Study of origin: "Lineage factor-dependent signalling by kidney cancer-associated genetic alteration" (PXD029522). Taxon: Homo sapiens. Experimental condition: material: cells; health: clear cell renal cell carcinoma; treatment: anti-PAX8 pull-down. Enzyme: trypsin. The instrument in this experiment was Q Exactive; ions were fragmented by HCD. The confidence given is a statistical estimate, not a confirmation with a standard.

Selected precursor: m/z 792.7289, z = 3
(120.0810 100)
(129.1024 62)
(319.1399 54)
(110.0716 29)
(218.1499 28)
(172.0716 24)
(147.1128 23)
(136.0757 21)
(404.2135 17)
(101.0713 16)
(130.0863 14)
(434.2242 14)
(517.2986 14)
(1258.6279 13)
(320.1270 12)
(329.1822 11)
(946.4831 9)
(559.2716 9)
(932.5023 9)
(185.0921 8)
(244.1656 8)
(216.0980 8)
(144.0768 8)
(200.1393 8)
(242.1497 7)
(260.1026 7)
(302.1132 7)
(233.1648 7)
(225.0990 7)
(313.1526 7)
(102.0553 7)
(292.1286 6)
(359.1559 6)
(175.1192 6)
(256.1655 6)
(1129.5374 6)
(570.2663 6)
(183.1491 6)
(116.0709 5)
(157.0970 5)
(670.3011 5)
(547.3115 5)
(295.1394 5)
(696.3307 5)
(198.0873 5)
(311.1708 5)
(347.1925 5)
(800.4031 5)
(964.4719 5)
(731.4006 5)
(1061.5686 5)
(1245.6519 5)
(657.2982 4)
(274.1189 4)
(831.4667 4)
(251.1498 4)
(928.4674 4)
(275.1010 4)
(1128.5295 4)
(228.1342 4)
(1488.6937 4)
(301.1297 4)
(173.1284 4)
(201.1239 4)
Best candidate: NGFIQSLKDDPSQS(+27.99)TNVLGEAK
Estimated confidence: 80%
Lower-ranked matches: NGFIQSLKDDPSQST(+27.99)NVLGEAK 5%
The fragments leave the site open.
Taxon: Staphylococcus aureus; Neutral mass: 2375.165 Da
Ion assignments, assuming the first: 147.1128 y1 +K | 218.1499 y2 +A | 347.1925 y3 +E | 404.2135 y4 +G | 517.2986 y5 +L | 946.4831 y9 | 1258.6279 y12 +PSQ | 1488.6937 y14 +DD | 172.0716 b2 +NG | 319.1399 b3 +F | 129.1024 y1-H2O | 130.0863 y1-NH3 | 200.1393 y2-H2O | 201.1239 y2-NH3 | 329.1822 y3-H2O | 928.4674 y9-H2O | 964.4719 y18-NH3++ | 301.1297 b3-H2O | 302.1132 b3-NH3 | 144.0768 a2 | 157.0970 int PS-CO | 185.0921 int PS | 198.0873 int QS-H2O | 216.0980 int QS | 242.1497 int IQ | 295.1394 int PSQ-H2O | 313.1526 int PSQ | 359.1559 int KDD | 101.0713 Imm-Q | 102.0553 Imm-E | 120.0810 Imm-F